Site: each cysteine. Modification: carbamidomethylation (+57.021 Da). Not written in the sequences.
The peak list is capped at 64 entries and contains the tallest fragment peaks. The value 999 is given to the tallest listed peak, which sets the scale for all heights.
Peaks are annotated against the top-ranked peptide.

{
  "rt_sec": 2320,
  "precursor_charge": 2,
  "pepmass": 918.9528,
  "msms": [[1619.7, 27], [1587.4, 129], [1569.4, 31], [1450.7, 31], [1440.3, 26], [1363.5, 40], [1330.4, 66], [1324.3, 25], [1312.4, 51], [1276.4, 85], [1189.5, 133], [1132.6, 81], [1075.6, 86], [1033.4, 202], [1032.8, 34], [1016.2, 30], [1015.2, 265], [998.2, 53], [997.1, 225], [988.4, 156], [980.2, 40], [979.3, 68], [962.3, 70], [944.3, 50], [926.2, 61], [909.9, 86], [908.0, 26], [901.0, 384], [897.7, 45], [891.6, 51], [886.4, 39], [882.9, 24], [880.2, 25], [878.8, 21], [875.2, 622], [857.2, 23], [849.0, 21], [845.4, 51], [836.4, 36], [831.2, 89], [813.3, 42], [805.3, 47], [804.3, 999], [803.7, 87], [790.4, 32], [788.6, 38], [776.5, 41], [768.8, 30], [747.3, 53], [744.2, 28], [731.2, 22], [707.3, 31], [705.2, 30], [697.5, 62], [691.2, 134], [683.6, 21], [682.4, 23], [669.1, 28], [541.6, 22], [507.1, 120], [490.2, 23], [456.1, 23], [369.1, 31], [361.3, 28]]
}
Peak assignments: 507.1 y4, 707.3 y6 +TV, 804.3 y7 +P, 875.2 y8 +A, 988.4 y9 +L, 1075.6 y10 +S, 1132.6 y11 +G, 1189.5 y12 +G, 1276.4 y13 +S, 1363.5 y14 +S, 682.4 y14++, 1450.7 y15 +S, 790.4 y16++ +E, 705.2 b7, 849.0 b9 +GS, 962.3 b10 +L, 1033.4 b11 +A, 1330.4 b14 +PTV, 1587.4 b16 +QE, 490.2 y4-NH3, 857.2 y8-H2O, 369.1 b3-H2O, 456.1 b4-H2O, 744.2 b8-H2O, 831.2 b9-H2O, 944.3 b10-H2O, 1015.2 b11-H2O, 1312.4 b14-H2O, 1569.4 b16-H2O, 909.9 precursor-H2O++, 805.3 y7 iso1
Possible sequences: {"EQESSSGGSLAPTVQEPK[Label:13C(6)]": "99%"}
Mods: a heavy SILAC label on K18 | Mass error: +3.6 ppm | Share of listed intensity explained: 66% | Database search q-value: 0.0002 | From protein: Protein disulfide-isomerase TMX3 (Tmx3, Q8BXZ1) | Measured neutral mass: 1835.891 Da

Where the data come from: Sampled organism(s): Mus musculus. Sample details: strain: TtT/GF; material: cultured cells; silac mix: vehicle (light) and SB431542 TGFβ receptor I inhibitor (heavy); fraction: fraction 2. enzyme=trypsin. The instrument in this experiment was LTQ Orbitrap. Fragment m/z values are accurate only to about 0.5.